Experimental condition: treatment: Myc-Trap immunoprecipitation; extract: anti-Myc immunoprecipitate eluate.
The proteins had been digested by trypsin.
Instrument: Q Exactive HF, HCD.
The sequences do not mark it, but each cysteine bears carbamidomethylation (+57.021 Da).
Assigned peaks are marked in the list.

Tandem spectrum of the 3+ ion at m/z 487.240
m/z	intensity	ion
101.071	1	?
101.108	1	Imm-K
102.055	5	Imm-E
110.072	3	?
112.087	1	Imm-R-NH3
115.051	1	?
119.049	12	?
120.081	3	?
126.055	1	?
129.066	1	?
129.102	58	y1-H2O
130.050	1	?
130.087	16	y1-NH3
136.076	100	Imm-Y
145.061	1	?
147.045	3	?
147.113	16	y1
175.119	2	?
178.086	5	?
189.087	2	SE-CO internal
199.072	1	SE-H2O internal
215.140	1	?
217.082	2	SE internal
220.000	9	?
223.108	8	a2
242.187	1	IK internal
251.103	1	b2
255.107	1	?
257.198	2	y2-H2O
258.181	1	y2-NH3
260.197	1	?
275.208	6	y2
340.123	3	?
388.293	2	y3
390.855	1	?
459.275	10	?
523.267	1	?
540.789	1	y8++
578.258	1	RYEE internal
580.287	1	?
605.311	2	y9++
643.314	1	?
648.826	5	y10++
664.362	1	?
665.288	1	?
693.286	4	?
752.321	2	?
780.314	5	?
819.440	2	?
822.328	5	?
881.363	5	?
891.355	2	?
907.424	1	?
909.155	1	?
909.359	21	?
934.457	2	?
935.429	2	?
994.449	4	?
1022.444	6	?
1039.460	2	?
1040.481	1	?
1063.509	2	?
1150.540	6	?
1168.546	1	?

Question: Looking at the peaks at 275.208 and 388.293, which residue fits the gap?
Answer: They sit 113.085 apart, and that matches leucine or isoleucine (L/I) (residue mass 113.084).

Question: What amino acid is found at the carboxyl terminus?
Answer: The residue is lysine (K).

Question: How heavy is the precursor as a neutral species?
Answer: Using (m/z − 1.00728) × 3, the mass is 1458.698 Da.

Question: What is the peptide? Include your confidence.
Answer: YSEDRYEEIKK 99%

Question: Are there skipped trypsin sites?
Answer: The missed-cleavage count is 2, with no cut after R5 and K10.

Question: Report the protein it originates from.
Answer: Elongation factor 1-alpha (PF3D7_1357000, Q8I0P6), residues 160 to 170.